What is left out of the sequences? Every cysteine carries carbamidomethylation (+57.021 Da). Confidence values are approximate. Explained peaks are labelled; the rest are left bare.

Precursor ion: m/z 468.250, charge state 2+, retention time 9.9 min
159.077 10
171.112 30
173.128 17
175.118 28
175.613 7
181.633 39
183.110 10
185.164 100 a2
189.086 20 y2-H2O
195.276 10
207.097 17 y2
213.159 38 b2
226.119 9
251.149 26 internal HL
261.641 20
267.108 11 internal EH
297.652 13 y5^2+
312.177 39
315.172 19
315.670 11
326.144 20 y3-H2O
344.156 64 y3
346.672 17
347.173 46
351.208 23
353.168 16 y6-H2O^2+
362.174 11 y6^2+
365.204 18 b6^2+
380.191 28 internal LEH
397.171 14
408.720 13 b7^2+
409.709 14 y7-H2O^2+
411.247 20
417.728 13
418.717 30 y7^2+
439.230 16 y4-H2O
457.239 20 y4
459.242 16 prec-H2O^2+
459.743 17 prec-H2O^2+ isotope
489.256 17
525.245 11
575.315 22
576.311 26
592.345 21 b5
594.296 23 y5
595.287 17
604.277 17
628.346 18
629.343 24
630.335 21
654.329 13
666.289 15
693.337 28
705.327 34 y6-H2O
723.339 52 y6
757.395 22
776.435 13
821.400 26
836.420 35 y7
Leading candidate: VLEHLHST
Probability correct: 0.99
Modified residues: none
Elemental formula: C41H66N12O13
Calculated monoisotopic mass: 934.4872 Da
Cleavages seen: 7 of 7
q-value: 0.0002
From protein: Cytochrome b-c1 complex subunit 1, mitochondrial (COR1, P07256)
Protein positions: 160-167
Cleavage: one end was not made by the enzyme

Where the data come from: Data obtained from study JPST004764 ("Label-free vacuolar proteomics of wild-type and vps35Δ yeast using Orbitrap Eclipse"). Source species: Saccharomyces cerevisiae. Digest: trypsin. Precursors were fragmented using HCD; instrument: Orbitrap Eclipse.